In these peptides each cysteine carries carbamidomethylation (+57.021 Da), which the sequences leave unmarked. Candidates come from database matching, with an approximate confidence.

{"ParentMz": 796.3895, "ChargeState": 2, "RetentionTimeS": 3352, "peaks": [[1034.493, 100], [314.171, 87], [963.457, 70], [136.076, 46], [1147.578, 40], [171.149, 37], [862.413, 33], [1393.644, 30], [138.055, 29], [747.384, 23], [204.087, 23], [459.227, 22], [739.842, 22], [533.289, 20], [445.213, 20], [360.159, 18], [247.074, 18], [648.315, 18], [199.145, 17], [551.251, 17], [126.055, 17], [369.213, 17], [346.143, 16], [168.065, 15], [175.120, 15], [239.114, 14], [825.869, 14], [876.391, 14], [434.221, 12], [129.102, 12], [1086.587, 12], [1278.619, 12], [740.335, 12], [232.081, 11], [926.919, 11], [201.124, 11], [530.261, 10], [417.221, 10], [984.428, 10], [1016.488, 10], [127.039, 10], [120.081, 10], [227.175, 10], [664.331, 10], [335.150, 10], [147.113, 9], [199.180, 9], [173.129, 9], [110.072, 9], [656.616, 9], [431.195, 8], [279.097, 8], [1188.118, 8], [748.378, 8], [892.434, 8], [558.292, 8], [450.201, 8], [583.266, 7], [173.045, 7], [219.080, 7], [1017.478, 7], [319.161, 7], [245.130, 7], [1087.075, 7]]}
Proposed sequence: VVDMLATDVDVVCR, 90%
Chemical formula: C66H114N18O23S2 | Theoretical neutral mass: 1590.7746 Da | Error: -6.4 ppm | Explained intensity: 58% | Bonds covered: 12 of 13 | Protein: Adenylosuccinate synthetase (PSYICH_LOCUS11060, A0A9P0CX26) | Protein's organism: Psylliodes chrysocephalus | Precursor neutral mass: 1590.764 Da
Explained peaks: 1034.493: y9; 314.171: b3; 963.457: y8; 1147.578: y10; 171.149: a2; 862.413: y7; 1393.644: y12; 747.384: y6; 459.227: internal VDML; 533.289: y4; 445.213: b4; 360.159: internal DML; 247.074: internal DM; 648.315: y5; 199.145: b2; 346.143: internal VDM; 175.120: y1; 434.221: y3; 1278.619: y11; 1016.488: y9-H2O; 335.150: y2; 431.195: internal DMLA; 558.292: b5; 219.080: internal DM-CO; 1017.478: y9-NH3; 245.130: internal ML

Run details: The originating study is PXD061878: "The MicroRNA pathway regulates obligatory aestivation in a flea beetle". Material from Psylliodes chrysocephalus was analysed. The sample: material: whole body, adult females (pool of 4). Protease: trypsin. Which instrument and fragmentation? Q Exactive and HCD.